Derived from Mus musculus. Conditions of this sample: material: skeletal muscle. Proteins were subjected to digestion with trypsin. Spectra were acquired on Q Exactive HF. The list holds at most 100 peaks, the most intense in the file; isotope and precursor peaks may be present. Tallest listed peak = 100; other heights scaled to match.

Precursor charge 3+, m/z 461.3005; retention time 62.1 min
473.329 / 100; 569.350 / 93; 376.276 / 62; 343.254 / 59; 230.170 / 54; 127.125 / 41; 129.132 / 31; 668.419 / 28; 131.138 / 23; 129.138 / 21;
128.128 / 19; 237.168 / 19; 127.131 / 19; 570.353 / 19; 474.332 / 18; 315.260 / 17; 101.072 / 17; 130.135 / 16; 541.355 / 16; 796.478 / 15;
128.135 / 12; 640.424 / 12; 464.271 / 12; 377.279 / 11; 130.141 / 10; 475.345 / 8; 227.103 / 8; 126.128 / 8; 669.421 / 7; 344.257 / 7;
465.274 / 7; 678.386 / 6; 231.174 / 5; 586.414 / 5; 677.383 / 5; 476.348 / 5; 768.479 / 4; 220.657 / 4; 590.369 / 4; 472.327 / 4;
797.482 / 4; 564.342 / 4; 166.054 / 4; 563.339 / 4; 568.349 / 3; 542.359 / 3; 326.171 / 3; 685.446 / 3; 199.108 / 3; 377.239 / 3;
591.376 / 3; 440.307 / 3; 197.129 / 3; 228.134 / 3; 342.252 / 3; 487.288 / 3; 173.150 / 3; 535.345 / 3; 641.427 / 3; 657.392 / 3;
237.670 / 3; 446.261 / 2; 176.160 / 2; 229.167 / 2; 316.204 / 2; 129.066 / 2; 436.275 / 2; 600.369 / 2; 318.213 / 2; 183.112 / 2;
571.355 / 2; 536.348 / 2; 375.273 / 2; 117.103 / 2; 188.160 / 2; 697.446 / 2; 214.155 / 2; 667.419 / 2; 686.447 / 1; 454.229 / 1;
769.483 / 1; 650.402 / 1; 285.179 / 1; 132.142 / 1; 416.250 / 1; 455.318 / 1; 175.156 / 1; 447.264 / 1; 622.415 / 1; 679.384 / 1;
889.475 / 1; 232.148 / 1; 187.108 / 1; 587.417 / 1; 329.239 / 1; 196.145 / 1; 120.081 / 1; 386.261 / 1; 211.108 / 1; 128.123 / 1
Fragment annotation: {"376.276": "y_1 +K(+229.16)", "473.329": "y_2 +P", "237.168": "y_2^2", "586.414": "y_3 +L", "343.254": "b_1 +(+229.16)-L", "440.307": "b_2 +P", "569.350": "b_3 +E", "668.419": "b_4 +V", "796.478": "b_5 +Q", "455.318": "y_2-H2O", "697.446": "y_4-NH3", "650.402": "b_4-H2O", "315.260": "a_1", "541.355": "a_3", "640.424": "a_4", "768.479": "a_5", "199.108": "int(PE-CO)", "227.103": "int(PE)", "228.134": "int(VQ)", "326.171": "int(PEV)", "454.229": "int(PEVQ)", "101.072": "imm Q", "230.170": "tag ion", "126.128": "tag reporter", "127.125": "tag reporter", "127.131": "tag reporter", "128.123": "tag reporter", "128.128": "tag reporter", "128.135": "tag reporter", "129.132": "tag reporter", "129.138": "tag reporter", "130.135": "tag reporter", "130.141": "tag reporter", "131.138": "tag reporter", "132.142": "tag reporter+i", "231.174": "tag ion+i", "237.670": "y_2^2+i", "344.257": "b_1+i", "377.279": "y_1+i", "474.332": "y_2+i", "542.359": "a_3+i", "570.353": "b_3+i", "571.355": "b_3+2i", "587.417": "y_3+i", "641.427": "a_4+i", "669.421": "b_4+i", "769.483": "a_5+i", "797.482": "b_5+i"}
Best candidate: (+229.16)-LPEVQLPK(+229.16)
Certainty: 99%
Calculated monoisotopic mass: 1380.8746 Da; Precursor error: +3.6 ppm; Bond coverage: 7 of 7; Organism: Mus musculus; Measured neutral mass: 1380.880 Da; Order not fixed by the main ion series: none